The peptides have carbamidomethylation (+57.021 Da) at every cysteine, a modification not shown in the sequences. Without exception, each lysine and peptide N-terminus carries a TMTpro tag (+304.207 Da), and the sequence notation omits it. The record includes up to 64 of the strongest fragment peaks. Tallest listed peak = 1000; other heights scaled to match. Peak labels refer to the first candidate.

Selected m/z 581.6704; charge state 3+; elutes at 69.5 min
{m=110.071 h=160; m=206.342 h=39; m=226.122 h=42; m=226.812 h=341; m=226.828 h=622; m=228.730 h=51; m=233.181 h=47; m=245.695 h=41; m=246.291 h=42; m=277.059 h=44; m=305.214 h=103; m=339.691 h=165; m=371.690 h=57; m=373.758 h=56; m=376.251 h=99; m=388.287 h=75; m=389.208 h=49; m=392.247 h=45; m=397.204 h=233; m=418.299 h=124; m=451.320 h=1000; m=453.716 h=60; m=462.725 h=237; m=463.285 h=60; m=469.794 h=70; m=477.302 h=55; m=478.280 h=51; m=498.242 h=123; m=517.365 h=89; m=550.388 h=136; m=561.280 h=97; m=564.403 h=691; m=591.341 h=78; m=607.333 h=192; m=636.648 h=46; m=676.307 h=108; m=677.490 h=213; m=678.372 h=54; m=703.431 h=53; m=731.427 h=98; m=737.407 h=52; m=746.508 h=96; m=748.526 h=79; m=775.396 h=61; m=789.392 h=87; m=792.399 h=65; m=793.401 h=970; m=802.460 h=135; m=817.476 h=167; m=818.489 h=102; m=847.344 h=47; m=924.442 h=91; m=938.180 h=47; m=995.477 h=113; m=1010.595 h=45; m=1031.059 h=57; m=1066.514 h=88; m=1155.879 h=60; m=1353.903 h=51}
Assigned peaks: {"451.320": "y1", "564.403": "y2", "677.490": "y3", "748.526": "y4", "376.251": "b1", "463.285": "b2", "591.341": "b3", "924.442": "b6", "995.477": "b7", "1066.514": "b8", "305.214": "intact tag"}
ID: ASQADM(ox)AALIK
Chance of being right: 0.99
Mods: oxidation on M6; Formula: C63[13C]14H133N15[15N]4O23S; Calculated monoisotopic mass: 1741.9894 Da; Explained intensity: 31%; Source protein: Molybdopterin oxidoreductase, iron-sulfur binding subunit (hmoA, Q6MML9); Observed mass: 1741.989 Da; Order not fixed by the main ion series: A4-M6

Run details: Biological source: Bdellovibrio bacteriovorus HD100. Sample details: strain: HD100 and K-12 MG1655; material: cell pellet; genotype: wild type; medium: Ca/HEPES buffer. Proteins were subjected to digestion with trypsin. Instrument: Orbitrap Fusion Lumos.